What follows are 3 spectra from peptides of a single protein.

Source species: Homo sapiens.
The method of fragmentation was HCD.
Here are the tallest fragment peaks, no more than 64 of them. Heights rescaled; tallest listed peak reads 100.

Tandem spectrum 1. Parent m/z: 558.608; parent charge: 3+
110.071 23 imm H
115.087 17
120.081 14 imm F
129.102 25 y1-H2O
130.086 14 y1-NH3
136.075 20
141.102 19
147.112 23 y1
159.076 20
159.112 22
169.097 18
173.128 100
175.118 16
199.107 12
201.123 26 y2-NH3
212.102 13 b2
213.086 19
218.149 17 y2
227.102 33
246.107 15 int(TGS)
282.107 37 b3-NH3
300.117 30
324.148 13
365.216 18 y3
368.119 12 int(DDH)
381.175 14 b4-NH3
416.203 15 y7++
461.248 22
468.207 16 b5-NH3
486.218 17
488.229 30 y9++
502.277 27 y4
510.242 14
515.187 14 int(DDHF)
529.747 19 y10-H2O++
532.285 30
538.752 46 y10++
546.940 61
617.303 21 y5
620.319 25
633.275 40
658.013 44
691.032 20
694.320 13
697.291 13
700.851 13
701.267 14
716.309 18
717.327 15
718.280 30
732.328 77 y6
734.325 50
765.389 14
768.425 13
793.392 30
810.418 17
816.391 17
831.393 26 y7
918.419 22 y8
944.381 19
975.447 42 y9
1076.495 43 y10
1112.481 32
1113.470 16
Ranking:
- PNSVSITGSVDDHFAK	very strong

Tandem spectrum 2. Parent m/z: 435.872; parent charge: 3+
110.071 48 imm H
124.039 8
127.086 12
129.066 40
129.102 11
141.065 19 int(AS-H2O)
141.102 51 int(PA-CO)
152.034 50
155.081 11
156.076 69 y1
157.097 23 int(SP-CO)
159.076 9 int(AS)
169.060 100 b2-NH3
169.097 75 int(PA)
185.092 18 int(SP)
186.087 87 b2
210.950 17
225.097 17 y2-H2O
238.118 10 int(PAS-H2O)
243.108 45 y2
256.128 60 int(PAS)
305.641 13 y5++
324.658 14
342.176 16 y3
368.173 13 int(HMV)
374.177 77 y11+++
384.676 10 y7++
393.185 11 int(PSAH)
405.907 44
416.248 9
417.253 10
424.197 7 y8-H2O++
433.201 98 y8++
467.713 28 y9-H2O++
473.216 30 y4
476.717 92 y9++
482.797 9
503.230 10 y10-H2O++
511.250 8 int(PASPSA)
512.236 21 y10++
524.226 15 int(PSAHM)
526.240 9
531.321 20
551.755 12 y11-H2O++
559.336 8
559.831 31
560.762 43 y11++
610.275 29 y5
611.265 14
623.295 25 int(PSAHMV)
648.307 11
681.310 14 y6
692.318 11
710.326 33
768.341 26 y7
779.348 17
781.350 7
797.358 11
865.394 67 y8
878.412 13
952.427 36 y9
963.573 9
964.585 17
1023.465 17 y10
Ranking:
- GQPASPSAHMVSH	very strong

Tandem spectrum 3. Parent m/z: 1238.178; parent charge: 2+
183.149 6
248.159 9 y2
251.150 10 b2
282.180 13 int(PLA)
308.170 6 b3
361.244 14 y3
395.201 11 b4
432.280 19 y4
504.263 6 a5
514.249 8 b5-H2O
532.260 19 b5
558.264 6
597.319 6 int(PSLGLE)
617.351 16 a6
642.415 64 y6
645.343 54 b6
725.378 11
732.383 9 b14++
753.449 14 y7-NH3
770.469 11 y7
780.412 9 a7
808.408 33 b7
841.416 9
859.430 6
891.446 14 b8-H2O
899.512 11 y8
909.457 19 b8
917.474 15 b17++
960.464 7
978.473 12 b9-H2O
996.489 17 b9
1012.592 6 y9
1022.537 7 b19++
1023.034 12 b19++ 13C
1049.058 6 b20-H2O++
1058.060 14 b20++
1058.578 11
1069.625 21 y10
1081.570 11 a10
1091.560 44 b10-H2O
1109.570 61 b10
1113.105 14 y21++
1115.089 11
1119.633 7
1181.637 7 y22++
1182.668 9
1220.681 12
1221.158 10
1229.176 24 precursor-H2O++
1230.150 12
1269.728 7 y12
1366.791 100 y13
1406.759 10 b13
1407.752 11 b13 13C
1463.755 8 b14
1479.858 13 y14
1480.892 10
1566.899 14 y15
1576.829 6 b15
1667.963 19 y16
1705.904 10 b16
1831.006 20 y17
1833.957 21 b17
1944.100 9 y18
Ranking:
- LHGSHLYTSLPSLGLEQPLALTK	very strong

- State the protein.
  Transcription cofactor vestigial-like protein 4 (VGLL4, Q14135).

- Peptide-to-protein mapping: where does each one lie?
  LHGSHLYTSLPSLGLEQPLALTK (115-137), PNSVSITGSVDDHFAK (228-243), GQPASPSAHMVSH (270-282).

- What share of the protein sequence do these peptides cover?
  covered=52; length=290 residues; coverage=18%